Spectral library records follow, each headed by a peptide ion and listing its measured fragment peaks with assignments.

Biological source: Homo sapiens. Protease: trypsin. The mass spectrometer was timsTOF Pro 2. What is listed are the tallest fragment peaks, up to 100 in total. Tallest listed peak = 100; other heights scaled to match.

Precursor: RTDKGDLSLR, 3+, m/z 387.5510
[201.126, 4]
[213.124, 9]
[226.116, 3]
[229.115, 3]
[243.144, 3]
[243.647, 5]
[246.179, 2]
[249.131, 3]
[249.203, 3]
[251.641, 5]
[258.153, 5] <b2+>
[262.674, 3]
[271.171, 22]
[279.648, 4] <b5++>
[283.188, 3]
[284.181, 13]
[288.202, 17] <y2+>
[298.143, 3]
[301.195, 26]
[305.152, 4]
[309.162, 4]
[323.147, 6]
[340.195, 9]
[356.157, 4] <b3-NH3+>
[358.201, 32]
[373.181, 65] <b3+>
[375.235, 82] <y3+>
[380.217, 5]
[390.208, 38]
[402.197, 3] <internal TDKG>
[413.233, 5]
[420.146, 3]
[426.252, 4]
[433.261, 3]
[440.219, 4]
[445.240, 3]
[448.299, 4]
[457.276, 6]
[459.320, 4]
[465.251, 8]
[470.759, 4]
[471.205, 2]
[471.292, 7] <y4-NH3+>
[473.277, 3]
[478.972, 3]
[481.289, 7]
[483.269, 4] <b4-H2O+>
[484.252, 10] <b4-NH3+>
[486.255, 2]
[488.315, 77] <y4+>
[495.257, 5]
[498.753, 4]
[499.255, 7]
[501.277, 22] <b4+>
[513.274, 4]
[523.273, 3]
[530.312, 8]
[541.287, 5]
[543.303, 4]
[553.268, 6]
[558.297, 21] <b5+>
[568.325, 7]
[570.298, 9]
[575.323, 3]
[584.306, 22]
[591.803, 3]
[601.340, 9]
[603.344, 68] <y5+>
[610.305, 3]
[627.316, 8]
[631.294, 3]
[634.415, 3]
[642.366, 3] <y6-H2O+>
[643.341, 7] <y6-NH3+>
[655.311, 10] <b6-H2O+>
[656.301, 19] <b6-NH3+>
[660.367, 100] <y6+>
[664.393, 2]
[670.349, 25]
[673.326, 75] <b6+>
[692.345, 3]
[709.340, 6]
[726.383, 3]
[729.448, 4]
[741.400, 15]
[742.330, 5]
[758.403, 26]
[760.366, 7]
[767.367, 16]
[788.465, 3] <y7+>
[845.473, 3]
[850.421, 2]
[855.423, 4] <b8-H2O+>
[857.402, 3]
[979.620, 5]
[1151.616, 6]
[1169.690, 14]
[1203.663, 17]
[1345.807, 5]
[2025.950, 3]
P(correct): 99%

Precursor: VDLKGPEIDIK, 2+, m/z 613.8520
[226.085, 2]
[229.108, 2]
[260.198, 2] <y2+>
[282.182, 3]
[321.171, 2]
[328.213, 2]
[339.217, 3]
[340.152, 2]
[375.221, 3] <y3+>
[377.182, 3]
[383.226, 2]
[392.186, 2]
[425.276, 2]
[426.209, 3]
[429.244, 3]
[438.266, 4] <b4-H2O+>
[446.725, 2]
[450.259, 3] <y8++>
[488.310, 3] <y4+>
[494.222, 2]
[495.265, 3]
[509.275, 2]
[511.192, 2]
[511.278, 3]
[513.289, 9]
[523.256, 2]
[525.289, 10]
[532.693, 2]
[547.282, 4]
[552.272, 2]
[555.787, 2]
[607.306, 8]
[616.367, 2]
[622.318, 7]
[625.312, 10]
[640.322, 9]
[664.914, 3]
[694.276, 3]
[696.384, 3] <y6-H2O+>
[712.446, 2]
[714.409, 23] <y6+>
[721.761, 2]
[725.419, 4]
[733.859, 5]
[736.377, 5]
[739.400, 16] <b7+>
[744.475, 2]
[750.377, 5]
[753.407, 16] <y7-H2O+>
[763.409, 2]
[770.918, 2]
[771.417, 100] <y7+>
[800.405, 2]
[800.512, 6]
[802.422, 5]
[824.353, 3]
[834.459, 6] <b8-H2O+>
[837.489, 2]
[846.401, 5]
[852.484, 3] <b8+>
[854.485, 2]
[863.408, 2]
[866.459, 2]
[868.438, 13]
[878.402, 2]
[881.468, 2]
[884.484, 3]
[887.215, 3]
[887.514, 3]
[888.338, 6]
[889.328, 2]
[899.508, 35] <y8+>
[909.414, 8]
[938.481, 2]
[949.490, 6] <b9-H2O+>
[952.519, 3]
[961.450, 5]
[967.511, 33] <b9+>
[977.505, 2]
[983.582, 5]
[1001.433, 4]
[1012.601, 19] <y9+>
[1016.600, 3]
[1023.470, 5]
[1030.553, 3]
[1034.582, 2]
[1043.467, 2]
[1050.588, 2]
[1081.588, 3]
[1103.560, 2]
[1115.667, 2]
[1127.622, 17] <y10+>
[1129.569, 4]
[1129.629, 4]
[1139.520, 6]
[1175.560, 3]
[1190.645, 5]
[1209.595, 12]
[1226.692, 94] <p+>
[1680.864, 5]
P(correct): 99%